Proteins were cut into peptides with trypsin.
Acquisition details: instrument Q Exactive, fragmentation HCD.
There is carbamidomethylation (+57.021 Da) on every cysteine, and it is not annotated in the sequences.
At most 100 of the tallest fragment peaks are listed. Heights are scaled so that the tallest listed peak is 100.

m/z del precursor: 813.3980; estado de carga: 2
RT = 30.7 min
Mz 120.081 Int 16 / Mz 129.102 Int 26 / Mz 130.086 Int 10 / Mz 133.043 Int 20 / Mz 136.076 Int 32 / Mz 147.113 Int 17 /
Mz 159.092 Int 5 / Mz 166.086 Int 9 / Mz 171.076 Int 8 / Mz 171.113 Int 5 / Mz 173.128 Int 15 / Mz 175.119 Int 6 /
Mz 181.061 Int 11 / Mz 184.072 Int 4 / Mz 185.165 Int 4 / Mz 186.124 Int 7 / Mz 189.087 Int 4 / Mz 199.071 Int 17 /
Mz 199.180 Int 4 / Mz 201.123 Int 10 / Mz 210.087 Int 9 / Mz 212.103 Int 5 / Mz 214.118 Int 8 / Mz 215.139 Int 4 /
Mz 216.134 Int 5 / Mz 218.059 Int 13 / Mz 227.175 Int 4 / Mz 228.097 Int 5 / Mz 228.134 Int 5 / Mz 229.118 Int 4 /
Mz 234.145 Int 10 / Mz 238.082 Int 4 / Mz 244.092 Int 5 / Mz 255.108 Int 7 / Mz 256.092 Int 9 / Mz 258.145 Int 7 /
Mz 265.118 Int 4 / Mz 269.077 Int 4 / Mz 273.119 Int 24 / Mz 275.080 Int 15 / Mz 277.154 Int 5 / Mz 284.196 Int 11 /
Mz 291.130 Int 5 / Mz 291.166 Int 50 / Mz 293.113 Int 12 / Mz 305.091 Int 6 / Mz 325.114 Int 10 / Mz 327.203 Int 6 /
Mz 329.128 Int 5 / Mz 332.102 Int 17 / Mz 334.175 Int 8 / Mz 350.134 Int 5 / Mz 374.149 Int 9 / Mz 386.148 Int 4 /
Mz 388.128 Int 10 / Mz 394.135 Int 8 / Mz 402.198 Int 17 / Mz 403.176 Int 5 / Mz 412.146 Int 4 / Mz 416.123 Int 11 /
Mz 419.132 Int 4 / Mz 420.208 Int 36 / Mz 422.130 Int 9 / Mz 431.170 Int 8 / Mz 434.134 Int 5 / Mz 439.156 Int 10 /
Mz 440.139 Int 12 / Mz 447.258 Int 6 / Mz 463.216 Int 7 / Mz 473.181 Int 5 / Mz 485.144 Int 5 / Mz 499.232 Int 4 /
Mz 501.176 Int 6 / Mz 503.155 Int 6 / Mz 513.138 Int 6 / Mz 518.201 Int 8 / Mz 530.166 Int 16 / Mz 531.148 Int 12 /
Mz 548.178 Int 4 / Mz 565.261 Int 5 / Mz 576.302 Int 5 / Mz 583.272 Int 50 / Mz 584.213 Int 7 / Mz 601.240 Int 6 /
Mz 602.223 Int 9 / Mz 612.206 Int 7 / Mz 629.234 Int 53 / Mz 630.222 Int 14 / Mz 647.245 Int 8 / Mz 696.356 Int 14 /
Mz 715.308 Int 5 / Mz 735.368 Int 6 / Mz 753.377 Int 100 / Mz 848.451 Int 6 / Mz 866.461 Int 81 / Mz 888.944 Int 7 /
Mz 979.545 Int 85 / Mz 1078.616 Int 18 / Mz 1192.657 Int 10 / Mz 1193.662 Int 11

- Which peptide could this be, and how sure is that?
  ESGCNVIIGLYEGSK (confidence 0.99)

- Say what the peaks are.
  753.38  y7+
979.55  y9+
866.46  y8+
629.23  b6-H2O+
291.17  y3+
583.27  y5+
420.21  y4+
136.08  Imm-Y
129.10  y1-H2O+
133.04  Imm-C(cam)
1078.62  y10+
402.20  y4-H2O+
147.11  y1+
332.10  internal GCN
199.07  b2-H2O+
530.17  b5-H2O+
275.08  internal CN
696.36  y6+
630.22  b6-NH3+
218.06  internal GC
531.15  b5-NH3+
293.11  internal YE
416.12  b4-H2O+
1193.66  y11+ iso1
284.20  internal IIG
1192.66  y11+
234.15  y2+
130.09  y1-NH3+
374.15  internal CNV
256.09  b3-H2O+
214.12  internal NV
647.25  b6+
334.18  internal GLY
431.17  internal GCNV
463.22  internal GLYE
186.12  internal NV-CO
848.45  y8-H2O+
735.37  y7-H2O+
305.09  internal SGC
327.20  internal NVI
447.26  internal IGLY
350.13  internal YEG
565.26  y5-H2O+
434.13  b4+
216.13  y2-H2O+
171.11  internal IG
277.15  internal LY
419.13  internal SGCN
189.09  a2+
548.18  b5+
227.18  internal II
199.18  internal II-CO
265.12  internal YE-CO

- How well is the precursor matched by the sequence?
  The computed m/z is 813.3956; the error is therefore +2.9 ppm.

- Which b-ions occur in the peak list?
  b4, b5 and b6.

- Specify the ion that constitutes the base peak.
  The peak at m/z 753.377 belongs to y7+, i.e. the last 7 residues (GLYEGSK), charge 1+.